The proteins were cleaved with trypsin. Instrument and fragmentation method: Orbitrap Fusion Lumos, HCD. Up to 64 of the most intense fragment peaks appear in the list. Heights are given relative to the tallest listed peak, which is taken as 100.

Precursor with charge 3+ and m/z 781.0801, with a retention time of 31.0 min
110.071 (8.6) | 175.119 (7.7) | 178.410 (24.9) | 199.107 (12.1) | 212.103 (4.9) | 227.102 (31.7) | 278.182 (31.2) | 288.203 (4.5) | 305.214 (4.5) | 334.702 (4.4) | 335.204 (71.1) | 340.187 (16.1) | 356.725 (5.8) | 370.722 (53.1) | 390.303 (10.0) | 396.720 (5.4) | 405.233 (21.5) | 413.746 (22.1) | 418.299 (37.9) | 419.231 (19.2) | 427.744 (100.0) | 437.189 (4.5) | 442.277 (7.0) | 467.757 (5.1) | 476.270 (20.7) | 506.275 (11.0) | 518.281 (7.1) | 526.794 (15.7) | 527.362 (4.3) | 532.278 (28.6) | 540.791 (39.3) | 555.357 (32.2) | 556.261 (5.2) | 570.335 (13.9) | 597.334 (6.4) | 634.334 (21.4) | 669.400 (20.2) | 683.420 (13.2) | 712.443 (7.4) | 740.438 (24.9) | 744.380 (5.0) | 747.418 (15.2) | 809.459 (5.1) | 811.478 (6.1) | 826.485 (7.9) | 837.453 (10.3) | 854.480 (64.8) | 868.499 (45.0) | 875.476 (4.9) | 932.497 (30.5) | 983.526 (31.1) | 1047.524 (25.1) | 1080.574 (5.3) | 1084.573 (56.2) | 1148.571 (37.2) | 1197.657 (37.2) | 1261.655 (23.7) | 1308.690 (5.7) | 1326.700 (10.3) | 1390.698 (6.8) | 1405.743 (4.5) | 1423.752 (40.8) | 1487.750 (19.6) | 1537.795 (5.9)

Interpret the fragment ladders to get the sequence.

A precursor at m/z 781.0801 with charge 3+ means a neutral mass of 2340.218 Da.

y ions: C-terminus first, starting mass water plus a proton (19.018):
y1 175.119: +156.101 = R
y2 288.203: +113.084 = L/I
y4 506.275: +218.072 = maybe A + M(+15.99), or M + S; order not shown
y5 634.334: +128.059 = Q
y6 747.418: +113.084 = L/I
y7 875.476: +128.058 = Q
y8 932.497: +57.021 = G
y9 1047.524: +115.027 = D
y10 1148.571: +101.047 = T
y11 1261.655: +113.084 = L/I
y12 1390.698: +129.043 = E
y13 1487.750: +97.052 = P
Remainder from the last y ion to MH+: 853.48 = an unresolved gap

b-ion series, N-terminus onward, starting at 1.007 (a proton):
b1 418.299: +417.292 = L/I with the terminal +304.21
b2 555.357: +137.058 = H
b3 669.400: +114.043 = N
b4 740.438: +71.038 = A
b5 854.480: +114.042 = N
b7 1080.574: +226.094 = maybe E + P; order not shown

What the steps support is [TMTpro]-LHNANPELTDGQLQ[218.072]LR; they leave the rest open. Read L as L or I.

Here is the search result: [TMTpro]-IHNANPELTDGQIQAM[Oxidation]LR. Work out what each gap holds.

218.072 = AM[Oxidation] (calculated 218.073)
The peptide's calculated mass is 2340.218 Da.

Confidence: 0.99
What each peak is: {"175.119": "y1", "288.203": "y2", "506.275": "y4", "634.334": "y5", "747.418": "y6", "875.476": "y7", "932.497": "y8", "1047.524": "y9", "1148.571": "y10", "1261.655": "y11", "1390.698": "y12", "1487.750": "y13", "744.380": "y13++", "418.299": "b1", "555.357": "b2", "278.182": "b2++", "669.400": "b3", "335.204": "b3++", "740.438": "b4", "370.722": "b4++", "854.480": "b5", "427.744": "b5++", "476.270": "b6++", "1080.574": "b7", "540.791": "b7++", "597.334": "b8++", "442.277": "y4-CH4SO", "570.335": "y5-CH4SO", "683.420": "y6-CH4SO", "811.478": "y7-CH4SO", "868.499": "y8-CH4SO", "983.526": "y9-CH4SO", "1084.573": "y10-CH4SO", "1197.657": "y11-CH4SO", "1326.700": "y12-CH4SO", "1423.752": "y13-CH4SO", "1537.795": "y14-CH4SO", "837.453": "b5-NH3", "419.231": "b5-NH3++", "467.757": "b6-NH3++", "532.278": "b7-NH3++", "390.303": "a1", "527.362": "a2", "712.443": "a4", "826.485": "a5", "199.107": "internal PE-CO", "212.103": "internal NP", "227.102": "internal PE", "340.187": "internal PEL", "437.189": "internal HNAN", "556.261": "internal PELTD", "110.071": "immonium H", "305.214": "cleaved tag"}